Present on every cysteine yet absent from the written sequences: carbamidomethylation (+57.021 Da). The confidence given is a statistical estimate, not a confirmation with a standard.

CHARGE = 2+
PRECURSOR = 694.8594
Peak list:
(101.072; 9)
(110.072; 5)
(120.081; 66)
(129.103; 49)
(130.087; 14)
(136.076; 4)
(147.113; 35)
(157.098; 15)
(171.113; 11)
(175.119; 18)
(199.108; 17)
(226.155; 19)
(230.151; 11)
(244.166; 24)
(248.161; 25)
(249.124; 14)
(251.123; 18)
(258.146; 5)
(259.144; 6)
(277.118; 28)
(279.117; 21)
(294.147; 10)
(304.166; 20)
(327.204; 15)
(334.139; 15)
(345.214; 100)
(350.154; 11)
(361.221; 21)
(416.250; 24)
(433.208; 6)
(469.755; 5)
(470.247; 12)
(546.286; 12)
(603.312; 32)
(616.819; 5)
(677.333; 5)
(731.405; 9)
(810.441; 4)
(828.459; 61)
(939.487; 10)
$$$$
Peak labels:
m/z 147.11: y1 +K
m/z 248.16: y2 +T
m/z 546.29: y6
m/z 603.31: y7 +G
m/z 731.41: y8 +K
m/z 828.46: y9 +P
m/z 616.82: y12++ +FEQ
m/z 157.10: b2 +GV
m/z 304.17: b3 +F
m/z 433.21: b4 +E
m/z 130.09: y1-NH3
m/z 230.15: y2-H2O
m/z 810.44: y9-H2O
m/z 939.49: y10-NH3
m/z 469.76: y10-H2O++
m/z 470.25: y10-NH3++
m/z 129.10: a2
m/z 226.16: int(PK)
m/z 249.12: int(FE-CO)
m/z 277.12: int(FE)
m/z 101.07: imm Q
m/z 120.08: imm F
Matches:
1. GVFEQPKGPSGGTK [high, 99%]
Mass error: -3.8 ppm
Matched intensity: 58%
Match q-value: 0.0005
Protein's organism: Neurospora crassa
Observed mass: 1387.704 Da

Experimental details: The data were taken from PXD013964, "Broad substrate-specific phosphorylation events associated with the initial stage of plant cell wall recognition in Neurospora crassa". Source species: Neurospora crassa. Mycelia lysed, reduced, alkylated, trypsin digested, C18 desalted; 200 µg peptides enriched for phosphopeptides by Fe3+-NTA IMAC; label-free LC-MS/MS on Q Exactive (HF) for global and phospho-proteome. Sample conditions: strain: FGSC 2489; genotype: wild type; medium: Vogel's salts, pre-grown on 2% sucrose; treatment: D-xylose; dose: 2 mM; time: 2 minute. The digesting enzyme was trypsin.